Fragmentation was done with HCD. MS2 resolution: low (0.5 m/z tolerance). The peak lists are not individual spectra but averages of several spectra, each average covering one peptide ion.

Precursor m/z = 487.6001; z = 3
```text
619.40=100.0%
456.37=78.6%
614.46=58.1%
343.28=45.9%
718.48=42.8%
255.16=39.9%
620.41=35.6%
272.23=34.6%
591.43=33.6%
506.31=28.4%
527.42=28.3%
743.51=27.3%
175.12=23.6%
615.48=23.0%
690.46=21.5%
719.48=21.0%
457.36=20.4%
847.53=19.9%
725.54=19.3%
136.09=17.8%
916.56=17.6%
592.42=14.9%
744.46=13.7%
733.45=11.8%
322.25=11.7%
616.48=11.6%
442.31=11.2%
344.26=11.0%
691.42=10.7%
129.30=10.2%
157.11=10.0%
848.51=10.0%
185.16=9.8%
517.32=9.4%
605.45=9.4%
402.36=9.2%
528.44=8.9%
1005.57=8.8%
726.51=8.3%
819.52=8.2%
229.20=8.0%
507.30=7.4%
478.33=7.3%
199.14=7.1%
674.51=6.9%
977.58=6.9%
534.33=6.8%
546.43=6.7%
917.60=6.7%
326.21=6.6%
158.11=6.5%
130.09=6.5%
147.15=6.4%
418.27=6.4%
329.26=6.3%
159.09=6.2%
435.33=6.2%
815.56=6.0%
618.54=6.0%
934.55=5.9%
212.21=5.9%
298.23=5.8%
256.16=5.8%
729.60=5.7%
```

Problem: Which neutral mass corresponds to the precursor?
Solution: Taking the proton mass 1.00728 off the m/z and then multiplying by 3 gives 1459.778 Da.

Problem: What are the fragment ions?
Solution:
- y1, 175.12
- y3, 343.28
- y4, 456.37
- y5, 527.42
- y6, 614.46
- y7, 743.51
- b3, 435.33
- b4, 506.31
- b5, 619.40
- b6, 718.48
- b7, 847.53
- b8, 934.55
- b9, 1005.57
- y1-H2O, 157.11
- y3-NH3, 326.21
- b3-NH3, 418.27
- b8-H2O, 916.56
- a5, 591.43
- y2 or b2, 272.23
- immonium Y, 136.09
- y4 isotope, 457.36
- b4 isotope, 507.30
- y5 isotope, 528.44
- y6 isotope, 615.48
- b5 isotope, 620.41
- b6 isotope, 719.48
- y7 isotope, 744.46
- b7 isotope, 848.51
- b8-H2O isotope, 917.60

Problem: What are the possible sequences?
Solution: DRYALVESALAPR
Est. probability: 0.99